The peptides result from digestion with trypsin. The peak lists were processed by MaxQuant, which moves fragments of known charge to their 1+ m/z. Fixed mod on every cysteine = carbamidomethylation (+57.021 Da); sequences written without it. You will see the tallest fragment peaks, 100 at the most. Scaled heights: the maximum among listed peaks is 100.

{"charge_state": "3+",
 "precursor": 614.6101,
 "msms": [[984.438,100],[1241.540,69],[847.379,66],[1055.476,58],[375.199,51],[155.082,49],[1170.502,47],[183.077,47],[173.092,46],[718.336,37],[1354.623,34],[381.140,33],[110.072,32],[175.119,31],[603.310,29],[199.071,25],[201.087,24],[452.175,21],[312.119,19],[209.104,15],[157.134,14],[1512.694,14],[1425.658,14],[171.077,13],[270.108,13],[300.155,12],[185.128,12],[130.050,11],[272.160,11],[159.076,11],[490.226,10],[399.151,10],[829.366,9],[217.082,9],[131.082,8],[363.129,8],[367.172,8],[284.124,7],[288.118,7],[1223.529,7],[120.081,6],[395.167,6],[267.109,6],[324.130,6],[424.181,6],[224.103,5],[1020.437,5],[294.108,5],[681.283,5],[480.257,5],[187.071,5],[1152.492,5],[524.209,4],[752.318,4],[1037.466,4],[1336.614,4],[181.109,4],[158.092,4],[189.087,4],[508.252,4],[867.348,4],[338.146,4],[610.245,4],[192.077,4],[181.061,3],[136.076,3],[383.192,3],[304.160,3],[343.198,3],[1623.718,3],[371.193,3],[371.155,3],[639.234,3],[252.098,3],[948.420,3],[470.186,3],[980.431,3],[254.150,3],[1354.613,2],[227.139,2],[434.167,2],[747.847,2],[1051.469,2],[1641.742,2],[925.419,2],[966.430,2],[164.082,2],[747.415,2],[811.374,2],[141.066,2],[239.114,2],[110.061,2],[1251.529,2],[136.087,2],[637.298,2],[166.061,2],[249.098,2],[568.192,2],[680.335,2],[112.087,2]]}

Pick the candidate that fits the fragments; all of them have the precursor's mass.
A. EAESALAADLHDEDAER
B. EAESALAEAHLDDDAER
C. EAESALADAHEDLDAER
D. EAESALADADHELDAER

C = EAESALADAHEDLDAER. Looking at matched b and y ions, we get 12 for A, 11 for B, 16 for C and 14 for D.

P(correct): 99%
Peaks accounted for:
110.072 → H immonium
112.087 → R-NH3 immonium
131.082 → internal SA-CO
141.066 → internal SA-H2O
157.134 → internal AL-CO
158.092 → y1-NH3+
159.076 → internal SA
173.092 → a2+
175.119 → y1+
181.109 → internal AH-CO
183.077 → b2-H2O+
185.128 → internal AL
187.071 → internal AD
189.087 → internal ES-CO
199.071 → internal ES-H2O
201.087 → b2+
209.104 → internal AH
217.082 → internal ES
239.114 → internal HE-CO
249.098 → internal HE-H2O
254.150 → internal SAL-H2O
267.109 → internal HE
270.108 → internal AES-H2O
272.160 → internal SAL
288.118 → internal AES
300.155 → internal LAD
304.160 → y2+
312.119 → b3-H2O+
324.130 → internal DAH
338.146 → internal AHE
343.198 → internal SALA
371.193 → internal ALAD
375.199 → y3+
395.167 → internal ADAH
399.151 → b4-H2O+
470.186 → b5-H2O+
490.226 → y4+
603.310 → y5+
718.336 → y6+
747.847 → y14-H2O++
829.366 → y7-H2O+
847.379 → y7+
966.430 → y8-H2O+
984.438 → y8+
1037.466 → y9-H2O+
1055.476 → y9+
1152.492 → y10-H2O+
1170.502 → y10+
1223.529 → y11-H2O+
1241.540 → y11+
1336.614 → y12-H2O+
1354.623 → y12+
1425.658 → y13+
1512.694 → y14+
1623.718 → y15-H2O+
1641.742 → y15+